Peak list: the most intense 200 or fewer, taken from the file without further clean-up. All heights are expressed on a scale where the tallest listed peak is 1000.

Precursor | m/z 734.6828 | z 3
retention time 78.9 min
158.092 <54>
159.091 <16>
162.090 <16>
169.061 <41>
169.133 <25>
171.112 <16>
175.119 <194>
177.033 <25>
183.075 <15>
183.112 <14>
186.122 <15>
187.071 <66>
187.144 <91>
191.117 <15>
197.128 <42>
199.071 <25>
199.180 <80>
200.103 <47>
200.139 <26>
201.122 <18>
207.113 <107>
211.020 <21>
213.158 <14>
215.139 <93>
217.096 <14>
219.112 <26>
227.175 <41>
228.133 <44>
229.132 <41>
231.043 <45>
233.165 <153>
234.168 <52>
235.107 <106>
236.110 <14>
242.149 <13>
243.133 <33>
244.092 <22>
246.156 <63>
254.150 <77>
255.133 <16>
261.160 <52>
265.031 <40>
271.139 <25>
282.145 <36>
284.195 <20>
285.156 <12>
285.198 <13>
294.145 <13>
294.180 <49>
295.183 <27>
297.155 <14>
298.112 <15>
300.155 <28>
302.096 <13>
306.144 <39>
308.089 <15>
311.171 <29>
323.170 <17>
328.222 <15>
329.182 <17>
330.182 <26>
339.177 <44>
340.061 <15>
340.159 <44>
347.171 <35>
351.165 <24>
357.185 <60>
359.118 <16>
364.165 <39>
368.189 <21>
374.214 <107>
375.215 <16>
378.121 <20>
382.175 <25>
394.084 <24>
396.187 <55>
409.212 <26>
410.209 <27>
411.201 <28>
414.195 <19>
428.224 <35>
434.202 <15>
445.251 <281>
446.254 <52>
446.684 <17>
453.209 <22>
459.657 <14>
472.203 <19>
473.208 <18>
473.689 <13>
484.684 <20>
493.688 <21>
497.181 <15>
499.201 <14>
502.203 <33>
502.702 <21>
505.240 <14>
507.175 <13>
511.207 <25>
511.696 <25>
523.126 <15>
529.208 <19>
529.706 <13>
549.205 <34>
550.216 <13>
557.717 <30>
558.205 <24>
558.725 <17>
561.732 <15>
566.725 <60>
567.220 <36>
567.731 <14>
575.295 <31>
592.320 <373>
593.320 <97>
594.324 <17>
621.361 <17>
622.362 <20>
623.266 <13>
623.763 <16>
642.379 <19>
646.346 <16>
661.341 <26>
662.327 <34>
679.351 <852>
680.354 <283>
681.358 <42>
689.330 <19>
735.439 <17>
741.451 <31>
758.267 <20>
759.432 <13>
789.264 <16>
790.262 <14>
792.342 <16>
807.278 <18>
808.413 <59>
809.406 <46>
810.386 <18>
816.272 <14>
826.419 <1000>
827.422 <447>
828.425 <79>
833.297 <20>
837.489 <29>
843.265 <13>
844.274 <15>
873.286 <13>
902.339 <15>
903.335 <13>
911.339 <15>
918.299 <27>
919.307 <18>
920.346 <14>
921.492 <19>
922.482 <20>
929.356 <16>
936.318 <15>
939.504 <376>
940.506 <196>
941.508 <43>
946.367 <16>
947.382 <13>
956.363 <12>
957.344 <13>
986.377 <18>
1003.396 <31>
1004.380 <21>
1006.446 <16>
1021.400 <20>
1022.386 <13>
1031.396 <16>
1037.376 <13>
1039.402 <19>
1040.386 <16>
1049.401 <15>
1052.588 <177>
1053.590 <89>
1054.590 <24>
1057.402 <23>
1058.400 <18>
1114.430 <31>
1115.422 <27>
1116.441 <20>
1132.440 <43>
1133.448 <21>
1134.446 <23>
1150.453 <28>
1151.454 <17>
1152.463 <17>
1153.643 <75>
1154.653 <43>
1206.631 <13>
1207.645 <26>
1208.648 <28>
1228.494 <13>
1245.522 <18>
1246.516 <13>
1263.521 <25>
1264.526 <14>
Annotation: 175.119 [y1] | 246.156 [y2] | 374.214 [y3] | 445.251 [y4] | 592.320 [y5] | 679.351 [y6] | 826.419 [y7] | 939.504 [y8] | 1052.588 [y9] | 1153.643 [y10] | 187.071 [b2] | 300.155 [b3] | 414.195 [b4] | 936.318 [b6] | 1049.401 [b7] | 1150.453 [b8] | 1263.521 [b9] | 158.092 [y1-NH3] | 229.132 [y2-NH3] | 357.185 [y3-NH3] | 428.224 [y4-NH3] | 575.295 [y5-NH3] | 661.341 [y6-H2O] | 662.327 [y6-NH3] | 808.413 [y7-H2O] | 921.492 [y8-H2O] | 922.482 [y8-NH3] | 169.061 [b2-H2O] | 282.145 [b3-H2O] | 396.187 [b4-H2O] | 918.299 [b6-H2O] | 1031.396 [b7-H2O] | 1132.440 [b8-H2O] | 1245.522 [b9-H2O] | 1021.400 [a7] | 171.112 [int GI] | 187.144 [int LT-CO] | 191.117 [int FA-CO] | 197.128 [int LT-H2O] | 199.180 [int LL-CO] | 200.103 [int AQ] | 200.139 [int IN-CO] | 207.113 [int FS-CO] | 215.139 [int LT] | 217.096 [int FS-H2O] | 219.112 [int FA] | 227.175 [int LL] | 228.133 [int IN] | 233.165 [int LF-CO] | 235.107 [int FS] | 261.160 [int LF] | 271.139 [int AQA] | 285.156 [int GIN] | 306.144 [int SFA] | 311.171 [int NLT-H2O] | 328.222 [int LTL] | 329.182 [int NLT] | 347.171 [int FAQ] | 364.165 [int FSF-H2O] | 382.175 [int FSF] | 434.202 [int SFAQ] | 453.209 [int FSFA] | 523.126 [int NC(+305.07)] | 234.168 [int LF-CO isotope] | 236.110 [int FS isotope] | 375.215 [y3 isotope] | 446.254 [y4 isotope] | 593.320 [y5 isotope] | 594.324 [y5 2nd isotope] | 680.354 [y6 isotope] | 681.358 [y6 2nd isotope] | 827.422 [y7 isotope] | 828.425 [y7 2nd isotope] | 919.307 [b6-H2O isotope] | 940.506 [y8 isotope] | 941.508 [y8 2nd isotope] | 1053.590 [y9 isotope] | 1054.590 [y9 2nd isotope] | 1133.448 [b8-H2O isotope] | 1134.446 [b8-H2O 2nd isotope] | 1151.454 [b8 isotope] | 1152.463 [b8 2nd isotope] | 1154.653 [y10 isotope] | 1246.516 [b9-H2O isotope] | 1264.526 [b9 isotope]
Rank 1: EGINC(+305.07)NLTLLFSFAQAR (prob. 90%)
Calculated monoisotopic mass: 2201.0245 Da
Error: +0.9 ppm
Cleavages seen: 14 of 16

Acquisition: Organism: Escherichia coli. The peptides come from proteins digested with trypsin. Peptides were fragmented with HCD and the spectra were recorded on Q Exactive.